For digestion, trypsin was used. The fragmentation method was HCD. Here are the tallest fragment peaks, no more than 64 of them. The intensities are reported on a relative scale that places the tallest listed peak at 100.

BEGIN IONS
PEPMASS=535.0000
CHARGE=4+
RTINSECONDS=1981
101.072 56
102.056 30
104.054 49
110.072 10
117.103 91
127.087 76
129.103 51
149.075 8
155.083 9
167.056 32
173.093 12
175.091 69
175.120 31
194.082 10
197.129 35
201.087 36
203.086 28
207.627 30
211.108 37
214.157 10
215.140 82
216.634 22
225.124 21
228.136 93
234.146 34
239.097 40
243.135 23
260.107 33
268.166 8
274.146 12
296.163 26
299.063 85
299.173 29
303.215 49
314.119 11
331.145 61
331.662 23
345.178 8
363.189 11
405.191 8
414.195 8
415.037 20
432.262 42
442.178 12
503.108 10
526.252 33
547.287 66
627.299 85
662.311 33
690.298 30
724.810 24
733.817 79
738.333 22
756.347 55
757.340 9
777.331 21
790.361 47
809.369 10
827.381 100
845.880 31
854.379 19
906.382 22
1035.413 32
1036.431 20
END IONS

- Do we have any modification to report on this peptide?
  Yes, this peptide has deamidation on N15.

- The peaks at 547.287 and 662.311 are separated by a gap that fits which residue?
  The match is aspartate (D): gap 115.024, residue mass 115.027.

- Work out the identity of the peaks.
  101.072 Q immonium; 102.056 E immonium; 104.054 M immonium; 175.120 y1+; 207.627 y3-H2O++; 211.108 b2-NH3+; 216.634 y3++; 228.136 b2+; 274.146 y4++; 299.173 b3+; 303.215 y2+; 331.145 internal QAM; 331.662 y5++; 345.178 internal SEK; 432.262 y3+; 547.287 y4+; 662.311 y5+; 690.298 y11++; 724.810 y12-H2O++; 733.817 y12++; 738.333 b13++; 777.331 y6+; 790.361 y13++; 845.880 y14-NH3++; 854.379 y14++; 906.382 y7+; 1035.413 y8+

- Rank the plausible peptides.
  VQAMQISSEKEEDDN[Deamidated]EKR
Assignment confidence: 99%

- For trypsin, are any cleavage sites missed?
  missed=2; after K10 and K17.

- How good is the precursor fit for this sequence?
  Computed m/z 534.9983, giving +3.2 ppm error.

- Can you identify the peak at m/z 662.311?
  At m/z 662.311 the ion is y5+, which denotes the last 5 residues (DNEKR), charge 1+.

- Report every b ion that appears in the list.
  b2, b3 and b13.